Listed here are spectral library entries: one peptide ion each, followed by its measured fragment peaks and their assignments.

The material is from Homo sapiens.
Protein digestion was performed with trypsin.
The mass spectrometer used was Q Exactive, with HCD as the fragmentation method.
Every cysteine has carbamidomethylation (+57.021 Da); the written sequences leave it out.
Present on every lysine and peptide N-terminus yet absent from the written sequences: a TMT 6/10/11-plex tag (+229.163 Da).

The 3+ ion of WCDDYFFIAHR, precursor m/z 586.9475
120.081; 999 "imm. F"
136.076; 763 "imm. Y"
143.118; 46
155.081; 32
158.092; 88 "y1-17"
173.149; 30
175.119; 403 "y1"
181.109; 38 "internal-AH-28"
192.077; 29
209.104; 132 "internal-AH"
230.170; 443 "intact tag"
233.165; 83 "internal-FI-28"
245.128; 72
248.181; 363
252.146; 93
261.160; 34 "internal-FI"
267.149; 66
274.646; 34
278.125; 44
295.152; 100 "y2-17"
312.178; 88 "y2"
315.260; 34
322.188; 40 "y5(2+)"
343.255; 61
365.238; 31
366.189; 70 "y3-17"
376.276; 287
383.215; 366 "y3"
388.255; 42 "a1"
416.250; 154 "b1"
456.338; 43
477.786; 73
479.272; 30 "y4-17"
485.271; 50
491.303; 239
496.299; 353 "y4"
548.287; 30 "a2"
563.847; 32
570.382; 51
576.280; 94 "b2"
599.365; 75
604.389; 44
620.886; 64
626.342; 34 "y5-17"
634.384; 30
634.884; 235
643.367; 374 "y5"
656.405; 80
661.409; 116
669.903; 62
670.403; 409
691.307; 239 "b3"
699.423; 60
712.948; 45
726.944; 122
734.350; 69
761.346; 48
762.463; 83
790.435; 148 "y6"
806.334; 990 "b4"
941.402; 112 "a5"
969.398; 227 "b5"
1088.477; 52 "a6"
1116.469; 65 "b6"
Conf.: near certain